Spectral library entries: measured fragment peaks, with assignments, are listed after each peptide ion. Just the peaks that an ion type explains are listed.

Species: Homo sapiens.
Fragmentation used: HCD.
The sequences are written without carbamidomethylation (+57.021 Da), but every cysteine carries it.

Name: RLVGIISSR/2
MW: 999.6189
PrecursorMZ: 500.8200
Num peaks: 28
112.088 12 immonium R-17
157.110 16 y1-18
158.094 19 y1-17
175.120 38 y1
245.126 13 y2-17
253.168 12 b2-17
270.186 5 b5^2
332.159 12 y3-17
349.186 5 y3
409.261 5 b4-17
426.286 10 b4
462.267 7 y4
491.816 28 p-18^2
492.309 100 p-17^2
511.376 15 a5
522.344 14 b5-17
539.372 29 b5
624.461 21 a6
632.377 22 y6
635.430 7 b6-17
652.455 22 b6
721.477 6 b7-18
722.467 5 b7-17
731.446 35 y7
739.489 11 b7
798.525 13 a8
826.523 13 b8
844.532 40 y8
How sure: 0.99

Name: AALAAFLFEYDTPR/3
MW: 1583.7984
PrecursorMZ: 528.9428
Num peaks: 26
115.088 16 a2
120.082 100 immonium F
136.076 31 immonium Y
143.083 7 b2
175.120 14 y1
185.130 16 internal-AL
249.124 13 internal-FE-28
255.147 20 y2-17
256.168 25 b3
272.173 28 y2
277.120 16 internal-FE
290.152 19 internal-AAF
327.206 10 b4
370.247 6 a5
373.221 62 y3
398.243 14 b5
403.235 14 internal-LAAF
470.238 7 y4-18
471.225 6 y4-17
488.250 51 y4
545.310 27 b6
651.312 79 y5
762.346 19 y6-18
780.354 50 y6
927.425 44 y7
1040.520 6 y8
How sure: 0.99